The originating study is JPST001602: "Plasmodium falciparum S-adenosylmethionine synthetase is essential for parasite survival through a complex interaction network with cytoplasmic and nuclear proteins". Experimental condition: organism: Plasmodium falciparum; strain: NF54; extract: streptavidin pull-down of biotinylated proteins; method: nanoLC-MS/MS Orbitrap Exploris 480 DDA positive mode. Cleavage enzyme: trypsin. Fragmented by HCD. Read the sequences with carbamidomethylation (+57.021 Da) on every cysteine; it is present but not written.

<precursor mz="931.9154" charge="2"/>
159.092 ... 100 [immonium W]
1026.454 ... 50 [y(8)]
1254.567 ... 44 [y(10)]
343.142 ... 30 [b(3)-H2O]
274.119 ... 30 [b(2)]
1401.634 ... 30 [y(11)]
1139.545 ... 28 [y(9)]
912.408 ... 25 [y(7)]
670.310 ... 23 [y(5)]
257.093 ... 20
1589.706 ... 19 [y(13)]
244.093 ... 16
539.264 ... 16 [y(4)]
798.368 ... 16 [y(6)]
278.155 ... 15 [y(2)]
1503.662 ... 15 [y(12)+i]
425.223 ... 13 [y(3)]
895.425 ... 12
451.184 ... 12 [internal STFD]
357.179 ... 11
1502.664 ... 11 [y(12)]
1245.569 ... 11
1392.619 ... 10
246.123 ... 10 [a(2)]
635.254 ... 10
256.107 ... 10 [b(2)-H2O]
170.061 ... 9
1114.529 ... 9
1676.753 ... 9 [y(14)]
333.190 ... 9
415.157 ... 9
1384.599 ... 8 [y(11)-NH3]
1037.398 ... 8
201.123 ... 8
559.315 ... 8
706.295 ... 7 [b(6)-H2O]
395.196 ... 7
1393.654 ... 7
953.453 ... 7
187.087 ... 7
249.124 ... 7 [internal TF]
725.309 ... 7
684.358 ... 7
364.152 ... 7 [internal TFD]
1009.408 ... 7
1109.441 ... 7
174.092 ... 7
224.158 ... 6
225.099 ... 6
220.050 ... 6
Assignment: WSSTFDINNQMNFMK
ID confidence: confident, 99%
PTMs: none
Error: +1.9 ppm
Matched intensity: 70%
Precursor neutral mass: 1861.816 Da